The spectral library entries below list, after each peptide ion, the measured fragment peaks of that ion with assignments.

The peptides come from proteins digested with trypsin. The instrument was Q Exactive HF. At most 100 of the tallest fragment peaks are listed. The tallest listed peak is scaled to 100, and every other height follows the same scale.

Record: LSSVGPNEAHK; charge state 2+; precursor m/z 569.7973
[83.60,2]
[83.71,3]
[84.04,4] (immonium E-H2O)
[84.08,16] (immonium K-NH3)
[86.10,100] (immonium L/I)
[87.06,3] (immonium N)
[97.19,4]
[101.11,2] (immonium K)
[102.06,2] (immonium E)
[110.07,14] (immonium H)
[120.08,2]
[125.11,4]
[126.06,2]
[127.09,3] (int. GP-CO)
[129.10,12] (y1-H2O)
[130.09,6] (y1-NH3)
[136.08,2]
[138.06,2]
[141.10,7]
[143.12,2]
[144.07,2]
[147.08,3] (int. SS-CO)
[147.11,13] (y1)
[155.08,2] (int. GP)
[155.12,7]
[156.08,4]
[157.06,2] (int. SS-H2O)
[159.10,2]
[159.11,35] (int. SV-CO)
[169.10,2] (int. SV-H2O)
[171.11,3]
[173.13,30] (a2)
[175.07,4] (int. SS)
[175.12,3]
[183.11,16] (b2-H2O)
[187.11,9] (int. SV)
[201.12,21] (b2)
[209.10,5] (int. AH)
[212.10,3] (int. PN)
[225.12,2]
[226.12,4] (int. SVG-H2O)
[244.13,2] (int. SVG)
[252.13,19]
[256.13,6]
[266.16,12] (y2-H2O)
[269.13,2] (int. GPN)
[270.15,42] (b3-H2O)
[284.17,23] (y2)
[288.16,6] (b3)
[309.15,2]
[313.15,3]
[323.21,2]
[331.16,3] (int. SSVG)
[339.67,2]
[341.15,4] (int. PNE)
[341.22,6]
[348.18,5] (y6²⁺)
[348.68,7]
[355.21,8] (y3)
[359.23,4]
[369.21,3] (b4-H2O)
[376.69,9] (y7²⁺)
[377.19,18]
[398.17,2] (int. GPNE)
[412.18,2] (int. PNEA)
[426.23,2] (y8²⁺)
[426.72,7]
[429.21,2]
[461.24,3]
[469.21,2]
[470.24,3]
[484.25,2] (y4)
[485.26,3]
[513.75,5]
[549.24,4] (int. PNEAH)
[567.25,2]
[578.27,2]
[579.27,3]
[598.30,3] (y5)
[606.26,9]
[624.28,3]
[625.28,4]
[678.34,4]
[695.35,15] (y6)
[696.35,21]
[734.36,3] (y7-H2O)
[735.37,5]
[736.36,3]
[752.37,36] (y7)
[753.37,63]
[793.36,2]
[851.44,5] (y8)
[852.44,13]
[880.40,2]
[921.46,2]
[938.47,6] (y9)
[939.47,18]
[1008.49,3]
[1025.51,4] (y10)
[1026.51,15]
Match probability: 99%